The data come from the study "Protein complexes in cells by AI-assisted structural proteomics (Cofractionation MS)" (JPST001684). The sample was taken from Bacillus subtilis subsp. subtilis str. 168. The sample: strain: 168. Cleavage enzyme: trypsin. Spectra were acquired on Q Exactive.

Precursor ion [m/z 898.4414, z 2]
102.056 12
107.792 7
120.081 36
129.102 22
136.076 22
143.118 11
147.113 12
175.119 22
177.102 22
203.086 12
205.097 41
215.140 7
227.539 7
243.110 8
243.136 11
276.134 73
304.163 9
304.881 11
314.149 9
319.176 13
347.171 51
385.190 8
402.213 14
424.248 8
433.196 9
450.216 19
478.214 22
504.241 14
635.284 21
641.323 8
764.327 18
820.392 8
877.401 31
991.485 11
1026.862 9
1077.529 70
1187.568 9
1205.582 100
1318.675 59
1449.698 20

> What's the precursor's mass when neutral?
Take the m/z, subtract 1.00728, multiply what remains by 2, and you get 1794.868 Da.

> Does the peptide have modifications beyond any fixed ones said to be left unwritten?
No, nothing to report.

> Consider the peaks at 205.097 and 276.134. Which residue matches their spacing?
Delta = 71.037; match: alanine (A) (residue mass 71.037).

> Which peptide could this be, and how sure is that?
GFAAMIQSILEMAEER, 99%

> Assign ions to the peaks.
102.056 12 immonium E
107.792 7 none
120.081 36 immonium F
129.102 22 none
136.076 22 none
143.118 11 none
147.113 12 none
175.119 22 y1
177.102 22 a2
203.086 12 internal AM
205.097 41 b2
215.140 7 internal LE-CO
227.539 7 none
243.110 8 none
243.136 11 internal LE
276.134 73 b3
304.163 9 y2
304.881 11 none
314.149 9 none
319.176 13 a4
347.171 51 b4
385.190 8 none
402.213 14 none
424.248 8 none
433.196 9 y3
450.216 19 a5
478.214 22 b5
504.241 14 y4
635.284 21 y5
641.323 8 none
764.327 18 y6
820.392 8 none
877.401 31 y7
991.485 11 none
1026.862 9 none
1077.529 70 y9
1187.568 9 y10-H2O
1205.582 100 y10
1318.675 59 y11
1449.698 20 y12

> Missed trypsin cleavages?
Zero.

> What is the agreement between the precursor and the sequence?
theoretical_mz=898.4395; error=+2.1 ppm.

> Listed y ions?
y1, y2, y3, y4, y5, y6, y7, y9, y10, y11 and y12.